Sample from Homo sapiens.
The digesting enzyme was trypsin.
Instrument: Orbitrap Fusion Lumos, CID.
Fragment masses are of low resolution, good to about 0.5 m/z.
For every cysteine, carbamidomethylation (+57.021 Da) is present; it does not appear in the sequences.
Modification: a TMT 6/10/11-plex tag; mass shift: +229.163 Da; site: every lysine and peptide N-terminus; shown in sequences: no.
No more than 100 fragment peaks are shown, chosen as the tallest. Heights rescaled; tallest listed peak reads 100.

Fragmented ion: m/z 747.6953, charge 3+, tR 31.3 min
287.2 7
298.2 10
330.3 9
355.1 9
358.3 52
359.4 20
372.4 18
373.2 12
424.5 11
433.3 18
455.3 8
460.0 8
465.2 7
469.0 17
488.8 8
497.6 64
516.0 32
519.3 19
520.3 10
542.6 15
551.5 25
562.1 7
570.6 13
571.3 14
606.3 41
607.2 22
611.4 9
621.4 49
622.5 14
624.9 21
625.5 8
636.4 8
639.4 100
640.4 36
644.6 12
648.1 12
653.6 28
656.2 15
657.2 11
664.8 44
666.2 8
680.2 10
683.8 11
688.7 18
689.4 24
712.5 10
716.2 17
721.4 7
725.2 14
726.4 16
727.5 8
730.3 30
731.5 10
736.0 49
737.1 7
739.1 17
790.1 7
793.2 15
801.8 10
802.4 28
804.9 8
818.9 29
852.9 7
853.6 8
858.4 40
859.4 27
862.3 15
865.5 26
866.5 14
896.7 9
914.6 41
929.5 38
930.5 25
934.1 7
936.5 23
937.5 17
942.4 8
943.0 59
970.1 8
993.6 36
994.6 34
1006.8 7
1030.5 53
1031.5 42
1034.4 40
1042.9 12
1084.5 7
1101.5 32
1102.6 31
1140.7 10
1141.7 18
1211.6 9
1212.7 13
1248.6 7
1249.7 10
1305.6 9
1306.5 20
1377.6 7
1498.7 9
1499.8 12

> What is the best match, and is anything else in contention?
#1 GAPPSPEAGFATADHSSQER 99%

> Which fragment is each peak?
m/z 330.3: a2
m/z 358.3: b2
m/z 372.4: y6 2+
m/z 455.3: b3
m/z 465.2: y8 2+
m/z 516.0: y9 2+
m/z 519.3: y4
m/z 551.5: y10 2+
m/z 606.3: y5
m/z 611.4: a5
m/z 621.4: b5-H2O
m/z 622.5: b5-H2O isotope
m/z 624.9: y11 2+
m/z 639.4: b5
m/z 640.4: b5 isotope
m/z 648.1: b12-H2O 2+
m/z 653.6: y12 2+
m/z 688.7: y13 2+
m/z 801.8: y15 2+
m/z 852.9: b16-H2O 2+
m/z 858.4: y7
m/z 859.4: y7 isotope
m/z 865.5: b7
m/z 866.5: b7 isotope
m/z 896.7: b17-H2O 2+
m/z 929.5: y8
m/z 930.5: y8 isotope
m/z 936.5: b8
m/z 937.5: b8 isotope
m/z 942.4: y18 2+
m/z 993.6: b9
m/z 1030.5: y9
m/z 1031.5: y9 isotope
m/z 1034.4: b19 2+
m/z 1084.5: y10-NH3
m/z 1101.5: y10
m/z 1140.7: b10
m/z 1211.6: b11
m/z 1248.6: y11
m/z 1305.6: y12
m/z 1498.7: b14